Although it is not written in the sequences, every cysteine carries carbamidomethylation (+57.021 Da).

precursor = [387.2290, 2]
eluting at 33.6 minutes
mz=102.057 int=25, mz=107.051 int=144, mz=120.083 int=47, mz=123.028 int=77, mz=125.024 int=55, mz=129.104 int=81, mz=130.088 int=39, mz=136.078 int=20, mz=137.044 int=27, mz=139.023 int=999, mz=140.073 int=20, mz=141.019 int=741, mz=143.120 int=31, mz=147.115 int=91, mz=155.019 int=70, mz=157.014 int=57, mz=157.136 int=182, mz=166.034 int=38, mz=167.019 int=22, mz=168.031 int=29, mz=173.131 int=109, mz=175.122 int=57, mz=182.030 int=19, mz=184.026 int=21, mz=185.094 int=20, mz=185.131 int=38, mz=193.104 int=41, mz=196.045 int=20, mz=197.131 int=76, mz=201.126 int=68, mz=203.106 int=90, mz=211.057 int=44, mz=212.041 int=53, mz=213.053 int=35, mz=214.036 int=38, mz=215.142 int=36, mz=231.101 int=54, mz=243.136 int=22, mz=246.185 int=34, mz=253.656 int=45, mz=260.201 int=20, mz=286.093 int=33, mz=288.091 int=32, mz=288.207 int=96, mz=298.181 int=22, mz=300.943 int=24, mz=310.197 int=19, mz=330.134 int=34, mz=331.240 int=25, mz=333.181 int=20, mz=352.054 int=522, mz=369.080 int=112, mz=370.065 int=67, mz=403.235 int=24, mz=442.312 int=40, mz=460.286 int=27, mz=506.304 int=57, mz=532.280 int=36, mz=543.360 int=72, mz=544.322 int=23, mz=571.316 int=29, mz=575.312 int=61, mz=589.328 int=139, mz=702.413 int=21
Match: ALEEALK (confidence 90%)
Modifications: none
Explained intensity: 14%
Measured neutral mass: 772.443 Da
Residues whose order the peaks leave open: none
Identified fragments:
mz=102.057 int=25 <immonium E>, mz=107.051 int=144 <?>, mz=120.083 int=47 <?>, mz=123.028 int=77 <?>, mz=125.024 int=55 <?>, mz=129.104 int=81 <y1-H2O>, mz=130.088 int=39 <y1-NH3>, mz=136.078 int=20 <?>, mz=137.044 int=27 <?>, mz=139.023 int=999 <?>, mz=140.073 int=20 <?>, mz=141.019 int=741 <?>, mz=143.120 int=31 <?>, mz=147.115 int=91 <y1>, mz=155.019 int=70 <?>, mz=157.014 int=57 <?>, mz=157.136 int=182 <a2>, mz=166.034 int=38 <?>, mz=167.019 int=22 <?>, mz=168.031 int=29 <?>, mz=173.131 int=109 <?>, mz=175.122 int=57 <?>, mz=182.030 int=19 <?>, mz=184.026 int=21 <?>, mz=185.094 int=20 <?>, mz=185.131 int=38 <b2>, mz=193.104 int=41 <?>, mz=196.045 int=20 <?>, mz=197.131 int=76 <?>, mz=201.126 int=68 <?>, mz=203.106 int=90 <?>, mz=211.057 int=44 <?>, mz=212.041 int=53 <?>, mz=213.053 int=35 <?>, mz=214.036 int=38 <?>, mz=215.142 int=36 <?>, mz=231.101 int=54 <?>, mz=243.136 int=22 <?>, mz=246.185 int=34 <?>, mz=253.656 int=45 <?>, mz=260.201 int=20 <y2>, mz=286.093 int=33 <?>, mz=288.091 int=32 <?>, mz=288.207 int=96 <?>, mz=298.181 int=22 <?>, mz=300.943 int=24 <?>, mz=310.197 int=19 <?>, mz=330.134 int=34 <?>, mz=331.240 int=25 <y3>, mz=333.181 int=20 <?>, mz=352.054 int=522 <?>, mz=369.080 int=112 <?>, mz=370.065 int=67 <?>, mz=403.235 int=24 <?>, mz=442.312 int=40 <?>, mz=460.286 int=27 <y4>, mz=506.304 int=57 <?>, mz=532.280 int=36 <?>, mz=543.360 int=72 <?>, mz=544.322 int=23 <?>, mz=571.316 int=29 <y5-H2O>, mz=575.312 int=61 <?>, mz=589.328 int=139 <y5>, mz=702.413 int=21 <y6>

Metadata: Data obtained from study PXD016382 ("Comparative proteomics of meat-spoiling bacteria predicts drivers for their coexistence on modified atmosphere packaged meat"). Recorded for this sample: material: bacterial cells; medium: meat simulation medium; time: exponential growth phase. The sample was digested using trypsin. Spectra were acquired by HCD fragmentation; the instrument was Q Exactive HF-X.